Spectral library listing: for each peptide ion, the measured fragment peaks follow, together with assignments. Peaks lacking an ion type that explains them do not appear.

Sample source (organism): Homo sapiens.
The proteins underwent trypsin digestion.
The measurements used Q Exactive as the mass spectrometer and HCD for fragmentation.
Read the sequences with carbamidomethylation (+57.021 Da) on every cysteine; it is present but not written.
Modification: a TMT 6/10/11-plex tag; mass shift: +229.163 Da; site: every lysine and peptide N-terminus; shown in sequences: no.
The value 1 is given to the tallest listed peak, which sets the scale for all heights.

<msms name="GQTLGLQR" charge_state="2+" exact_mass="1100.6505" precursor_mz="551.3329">
<mz>542.820 175.119 686.404 230.170 516.299 287.192 629.383 799.489 601.388 158.092 771.495 112.087 286.151 415.251 927.552 586.367 542.327 815.474</mz>
<intensity>1.00 0.79 0.57 0.43 0.21 0.21 0.18 0.18 0.16 0.15 0.12 0.11 0.11 0.08 0.08 0.07 0.07 0.07</intensity>
<annotation>"parent-NH3(2+)" "y1" "b5" "tag ion" "b3" "b1" "b4" "b6" "a4" "y1-NH3" "a6" "imm(R-NH3)" "y2-NH3" "b2" "b7" "y5" "parent-H2O(2+)" "y7"</annotation>
</msms>
Probability: 99%

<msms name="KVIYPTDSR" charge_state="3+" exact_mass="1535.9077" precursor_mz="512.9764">
<mz>262.151 638.391 400.295 481.827 343.753 175.119 230.170 294.218 575.279 738.343 158.092 314.135 136.076 245.125 686.500 799.583 851.426 580.877 587.429 962.647 558.253 950.495 296.124</mz>
<intensity>1.00 0.43 0.32 0.28 0.24 0.23 0.20 0.13 0.11 0.10 0.09 0.08 0.07 0.06 0.06 0.05 0.05 0.05 0.05 0.04 0.04 0.03 0.03</intensity>
<annotation>"y2" "b7(2+)" "b3(2+)" "b4(2+)" "b2(2+)" "y1" "tag ion" "b1(2+)" "y5" "y6" "y1-NH3" "internal PTD" "imm(Y)" "y2-NH3" "b2" "b3" "y7" "b6(2+)" "b1" "b4" "y5-NH3" "y8" "internal PTD-H2O"</annotation>
</msms>
Probability: 99%

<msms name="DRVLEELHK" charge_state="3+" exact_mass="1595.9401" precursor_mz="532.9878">
<mz>376.277 513.336 486.273 230.170 110.071 257.172 971.540 527.313 954.513 583.343 611.345 542.815 526.986 1084.624 825.470 626.421 421.751 251.153 626.885 1056.630 696.427 313.714 755.464 345.198 943.544 842.497 1067.596 884.507 102.055 484.273 357.230 1221.680 997.594 369.230</mz>
<intensity>1.00 0.88 0.84 0.80 0.75 0.69 0.57 0.55 0.34 0.33 0.32 0.32 0.31 0.30 0.26 0.25 0.25 0.24 0.22 0.20 0.20 0.16 0.16 0.13 0.13 0.13 0.12 0.11 0.10 0.10 0.09 0.08 0.07 0.07</intensity>
<annotation>"y1" "y2" "b6(2+)" "tag ion" "imm(H)" "y2(2+)" "b6" "parent-NH3(3+)" "b6-NH3" "b3-NH3" "b8(2+)" "b7(2+)" "parent-H2O(3+)" "b7" "b5-NH3" "y3" "b5(2+)" "b2(2+)" "y8(2+)" "a7" "b4-NH3" "y3(2+)" "y4" "b1" "a6" "b5" "b7-NH3" "y5" "imm(E)" "b2-NH3" "b4(2+)" "b8" "y6" "y4-H2O(2+)"</annotation>
</msms>
Probability: 99%

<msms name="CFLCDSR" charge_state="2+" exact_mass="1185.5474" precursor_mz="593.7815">
<mz>262.151 925.413 537.271 390.202 650.355 230.171 175.119 245.125 158.093 362.207 797.363 810.386 509.275 782.392 622.360 133.043 520.183 276.065 112.087 244.141 650.293 584.777 120.081 377.179 537.209 360.152 363.098 421.191</mz>
<intensity>1.00 0.34 0.21 0.18 0.15 0.15 0.13 0.08 0.08 0.07 0.06 0.06 0.06 0.04 0.04 0.04 0.03 0.03 0.03 0.03 0.03 0.02 0.02 0.02 0.02 0.02 0.02 0.01</intensity>
<annotation>"y2" "b5" "b2" "b1" "b3" "tag ion" "y1" "y2-NH3" "y1-NH3" "a1" "y6" "b4" "a2" "a4" "a3" "imm(C(cam))" "y4-NH3" "internal CD" "imm(R-NH3)" "y2-H2O" "y5" "parent-H2O(2+)" "imm(F)" "y3" "y4" "y3-NH3" "internal CDS" "internal FLC"</annotation>
</msms>
Probability: 85%
Other candidates: CFICDSR (confidence 10%)

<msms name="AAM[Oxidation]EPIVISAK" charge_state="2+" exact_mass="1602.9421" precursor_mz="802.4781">
<mz>770.481 230.170 584.326 534.346 956.636 372.245 376.276 647.431 301.208 794.463 455.283 893.531 273.213 447.314 746.500 310.213 681.379 1006.615 344.250 648.325 1239.753 1168.717 620.329 858.462 1085.678 519.281</mz>
<intensity>1.00 0.98 0.43 0.37 0.36 0.33 0.32 0.31 0.27 0.22 0.21 0.20 0.19 0.16 0.16 0.15 0.13 0.12 0.12 0.11 0.09 0.08 0.07 0.07 0.06 0.05</intensity>
<annotation>"parent-CH4SO(2+)" "tag ion" "b4-CH4SO" "y3" "y7" "b2" "y1" "y4" "b1" "b6-CH4SO" "b3-CH4SO" "b7-CH4SO" "a1" "y2" "y5" "internal PIV" "b5-CH4SO" "b8-CH4SO" "a2" "b4" "y10-CH4SO" "y9-CH4SO" "a4" "b6" "y8" "b3"</annotation>
</msms>
Probability: 99%

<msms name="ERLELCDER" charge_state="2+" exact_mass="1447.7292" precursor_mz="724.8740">
<mz>304.162 1145.582 716.360 175.119 573.296 1128.557 740.415 230.170 757.442 286.151 715.868 853.499 287.135 934.431 692.304 1274.620 359.213 611.372 158.092 515.315 498.288 637.817 545.770 1013.530 112.087 729.446 1246.630 331.218 379.224 1030.556 870.526</mz>
<intensity>1.00 0.47 0.44 0.31 0.14 0.13 0.12 0.08 0.06 0.06 0.05 0.05 0.05 0.05 0.05 0.04 0.04 0.04 0.04 0.04 0.04 0.04 0.04 0.03 0.03 0.03 0.02 0.02 0.02 0.02 0.02</intensity>
<annotation>"y2" "b7" "parent-NH3(2+)" "y1" "b7(2+)" "b7-NH3" "b4-NH3" "tag ion" "b4" "y2-H2O" "parent-H2O(2+)" "b5-NH3" "y2-NH3" "y7" "y5" "b8" "b1" "b3-NH3" "y1-NH3" "b2" "b2-NH3" "b8(2+)" "y8(2+)" "b6-NH3" "imm(R-NH3)" "a4" "a8" "a1" "b4(2+)" "b6" "b5"</annotation>
</msms>
Probability: 99%